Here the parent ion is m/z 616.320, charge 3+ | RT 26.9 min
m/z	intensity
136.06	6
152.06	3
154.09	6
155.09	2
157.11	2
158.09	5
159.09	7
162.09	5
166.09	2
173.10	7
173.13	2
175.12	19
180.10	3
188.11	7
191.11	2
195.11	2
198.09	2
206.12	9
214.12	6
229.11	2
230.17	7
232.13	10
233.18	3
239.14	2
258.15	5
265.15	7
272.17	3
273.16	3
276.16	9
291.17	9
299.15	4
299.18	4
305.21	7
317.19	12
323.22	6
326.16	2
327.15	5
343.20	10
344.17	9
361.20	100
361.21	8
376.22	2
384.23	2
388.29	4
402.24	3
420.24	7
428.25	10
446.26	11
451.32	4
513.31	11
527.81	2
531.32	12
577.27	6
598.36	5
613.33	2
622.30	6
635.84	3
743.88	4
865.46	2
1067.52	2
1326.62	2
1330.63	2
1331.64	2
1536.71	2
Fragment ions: 157.11 = y1-H2O+; 158.09 = y1-NH3+; 159.09 = immonium W; 175.12 = y1+; 305.21 = tag ion; 344.17 = y2-NH3+; 361.20 = y2+; 420.24 = b1+; 527.81 = b4++; 577.27 = y4+; 613.33 = y7++; 622.30 = b3+; 635.84 = b6++; 743.88 = b8++
Leading candidate: [TMTpro]-DSDK[TMTpro]TDTDWR
Est. probability: 0.99
Next best: none found
Modifications: a TMTpro tag on the N-terminus and a TMTpro tag on K4; Elemental formula: C66[13C]14H125N17[15N]4O28; Explained intensity: 42%; Cleavages seen: 6 of 9; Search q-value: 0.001; Source protein: Eukaryotic translation initiation factor 4B (Eif4b, Q8BGD9); Taxon: Mus musculus; Observed mass: 1845.938 Da

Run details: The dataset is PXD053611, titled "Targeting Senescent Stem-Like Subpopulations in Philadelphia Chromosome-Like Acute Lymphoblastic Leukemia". The sample material stems from Mus musculus. Experimental condition: run type: fraction series; material: leukemia cells from xenograft; health: CRLF2-rearranged Ph-like B-cell acute lymphoblastic leukemia; treatment: ruxolitinib in vivo; extract: TiO2 phosphopeptide enrichment; mixed channels: ruxolitinib 0, 3, 7, 28, 56 days in two xenograft models; fraction: 2. The enzyme used for digestion was trypsin. Mass spectrometer Q Exactive HF, fragmentation HCD.